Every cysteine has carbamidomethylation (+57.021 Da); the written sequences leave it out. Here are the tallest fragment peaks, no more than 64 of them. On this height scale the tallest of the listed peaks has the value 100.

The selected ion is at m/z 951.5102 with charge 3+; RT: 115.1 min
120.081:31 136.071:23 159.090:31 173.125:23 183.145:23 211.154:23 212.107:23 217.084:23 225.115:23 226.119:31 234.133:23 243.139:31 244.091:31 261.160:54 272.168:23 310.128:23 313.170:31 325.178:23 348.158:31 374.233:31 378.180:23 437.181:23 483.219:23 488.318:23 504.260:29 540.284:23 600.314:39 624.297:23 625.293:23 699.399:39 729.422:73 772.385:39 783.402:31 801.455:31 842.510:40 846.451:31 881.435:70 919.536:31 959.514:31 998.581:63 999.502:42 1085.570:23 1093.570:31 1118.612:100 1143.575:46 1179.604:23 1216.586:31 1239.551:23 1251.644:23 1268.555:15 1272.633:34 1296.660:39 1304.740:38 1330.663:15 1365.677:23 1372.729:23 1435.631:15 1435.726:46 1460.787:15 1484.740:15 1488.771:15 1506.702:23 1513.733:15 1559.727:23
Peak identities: 120.08 -> Imm-F, 244.09 -> internal GAD, 261.16 -> y2, 374.23 -> y3, 729.42 -> y6, 842.51 -> y7, 1118.61 -> y9, 1304.74 -> y11, 1435.73 -> b14
First choice: FKSLFGQLAGADAEISVFELQNILNK
Match confidence: probable
Modifications: none; Elemental formula: C131H206N32O39; Calculated mass: 2851.5120 Da; Precursor neutral mass: 2851.509 Da

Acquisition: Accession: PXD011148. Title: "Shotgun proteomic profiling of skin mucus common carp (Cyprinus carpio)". The sample was taken from Cyprinus carpio. Protein digestion was performed with trypsin. Instrument | TripleTOF 5600.